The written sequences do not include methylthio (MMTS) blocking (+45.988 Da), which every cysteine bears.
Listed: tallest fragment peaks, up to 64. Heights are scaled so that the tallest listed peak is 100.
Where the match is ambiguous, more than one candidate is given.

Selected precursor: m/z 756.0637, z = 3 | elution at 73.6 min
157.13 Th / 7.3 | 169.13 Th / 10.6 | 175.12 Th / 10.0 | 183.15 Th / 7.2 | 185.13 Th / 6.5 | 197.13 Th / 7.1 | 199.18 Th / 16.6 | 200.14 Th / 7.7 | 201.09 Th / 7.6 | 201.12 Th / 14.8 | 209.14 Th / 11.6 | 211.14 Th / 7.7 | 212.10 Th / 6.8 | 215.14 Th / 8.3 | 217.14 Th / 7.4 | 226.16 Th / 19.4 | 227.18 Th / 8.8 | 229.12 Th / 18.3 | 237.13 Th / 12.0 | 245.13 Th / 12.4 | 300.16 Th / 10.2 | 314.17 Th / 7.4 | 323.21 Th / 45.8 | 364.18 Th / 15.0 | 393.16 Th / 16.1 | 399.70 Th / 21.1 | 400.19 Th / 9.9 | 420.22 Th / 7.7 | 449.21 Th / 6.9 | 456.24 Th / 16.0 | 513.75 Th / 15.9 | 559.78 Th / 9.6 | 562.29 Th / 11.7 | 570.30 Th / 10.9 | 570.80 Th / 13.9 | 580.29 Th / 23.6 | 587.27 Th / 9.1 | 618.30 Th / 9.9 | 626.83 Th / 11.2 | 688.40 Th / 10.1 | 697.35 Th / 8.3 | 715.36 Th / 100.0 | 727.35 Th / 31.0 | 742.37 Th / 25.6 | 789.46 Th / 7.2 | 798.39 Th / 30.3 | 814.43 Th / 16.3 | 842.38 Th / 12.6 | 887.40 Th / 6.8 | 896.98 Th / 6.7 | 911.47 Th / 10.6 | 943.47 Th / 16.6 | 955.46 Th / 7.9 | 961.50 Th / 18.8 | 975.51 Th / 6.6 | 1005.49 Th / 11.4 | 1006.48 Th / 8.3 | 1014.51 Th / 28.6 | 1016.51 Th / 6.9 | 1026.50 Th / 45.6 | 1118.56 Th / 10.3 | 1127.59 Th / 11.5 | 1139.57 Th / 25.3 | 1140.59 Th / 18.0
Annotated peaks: 393.16 (y3), 618.30 (y5), 715.36 (y6), 814.43 (y7), 943.47 (y8), 1014.51 (y9), 1127.59 (y10), 237.13 (b2), 580.29 (b5), 727.35 (b6), 364.18 (b6^2), 798.39 (b7), 399.70 (b7^2), 911.47 (b8), 456.24 (b8^2), 1026.50 (b9), 513.75 (b9^2), 1139.57 (b10), 570.30 (b10^2), 626.83 (b11^2), 209.14 (a2), 157.13 (int(AI-CO)), 169.13 (int(VP-CO)), 185.13 (int(AI)), 197.13 (int(VP)), 199.18 (int(LI-CO)), 201.09 (int(AE)), 201.12 (int(ID-CO)), 226.16 (int(PK)), 227.18 (int(LI)), 229.12 (int(ID)), 300.16 (int(AID)), 314.17 (int(IAE)), 323.21 (int(PPK)), 570.80 (b10^2 M+1)
Candidate: HVNTQFAIDLIAEVPPKPCK
Chance of being right: 99%
PTMs: only the fixed ones
Chemical formula: C102H164N26O28S2
Mass error: +1.9 ppm
Intensity explained: 70%
Order taken from the database: H1-V2, N3-Q5, P16-K17, P18-K20

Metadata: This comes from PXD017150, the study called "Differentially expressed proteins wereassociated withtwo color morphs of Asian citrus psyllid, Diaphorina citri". Organism(s): Diaphorina citri. Proteins were proteolysed with trypsin. The experiment used Q Exactive as its mass spectrometer.